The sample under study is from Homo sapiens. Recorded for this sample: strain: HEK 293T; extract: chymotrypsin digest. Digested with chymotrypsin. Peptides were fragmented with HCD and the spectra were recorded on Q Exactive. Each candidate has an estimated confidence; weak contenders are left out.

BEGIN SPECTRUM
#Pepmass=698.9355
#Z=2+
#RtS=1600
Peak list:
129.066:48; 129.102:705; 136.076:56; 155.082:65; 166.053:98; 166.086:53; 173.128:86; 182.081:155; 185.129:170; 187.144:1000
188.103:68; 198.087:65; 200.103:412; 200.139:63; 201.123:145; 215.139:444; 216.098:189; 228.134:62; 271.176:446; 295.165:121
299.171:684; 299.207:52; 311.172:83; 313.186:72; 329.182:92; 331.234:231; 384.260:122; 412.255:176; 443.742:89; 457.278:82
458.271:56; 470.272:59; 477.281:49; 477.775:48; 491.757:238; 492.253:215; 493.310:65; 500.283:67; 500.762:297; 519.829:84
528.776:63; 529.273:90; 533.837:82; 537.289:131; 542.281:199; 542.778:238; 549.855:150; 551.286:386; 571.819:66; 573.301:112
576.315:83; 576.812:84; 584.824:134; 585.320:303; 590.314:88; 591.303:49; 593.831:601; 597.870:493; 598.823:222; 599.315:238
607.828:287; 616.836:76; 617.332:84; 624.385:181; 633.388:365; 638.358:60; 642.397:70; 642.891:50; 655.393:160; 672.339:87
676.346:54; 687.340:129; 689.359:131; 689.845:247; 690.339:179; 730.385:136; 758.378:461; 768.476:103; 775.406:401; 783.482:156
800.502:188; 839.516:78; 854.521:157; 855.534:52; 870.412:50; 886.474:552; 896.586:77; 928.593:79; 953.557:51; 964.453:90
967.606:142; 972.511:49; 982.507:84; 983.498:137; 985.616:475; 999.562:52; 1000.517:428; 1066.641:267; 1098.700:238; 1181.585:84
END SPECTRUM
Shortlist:
#1 AGAVIGKGGKNIKAL (very strong, 99%)
Modifications: none
Molecular formula: C62H113N19O17
Calculated monoisotopic mass: 1395.8562 Da
Mass error: +0.2 ppm
Matched intensity: 28%
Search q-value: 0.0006
Specificity: one end was not made by the enzyme
Residues the ladder does not order: A1-G2, G8-K10
Ion assignments: 129.07 [b2], 185.13 [y2-18], 200.10 [b3], 228.13 [internal-GAV], 271.18 [a4], 299.17 [b4], 299.21 [internal-IGK], 331.23 [y3], 384.26 [a5], 412.26 [b5], 477.28 [b11^2+], 493.31 [y10^2+], 549.86 [y11^2+], 597.87 [b13^2+], 624.39 [b14-18^2+], 633.39 [b14^2+], 800.50 [y8], 839.52 [b10], 928.59 [y9], 953.56 [b11], 985.62 [y10], 1066.64 [b12], 1098.70 [y11]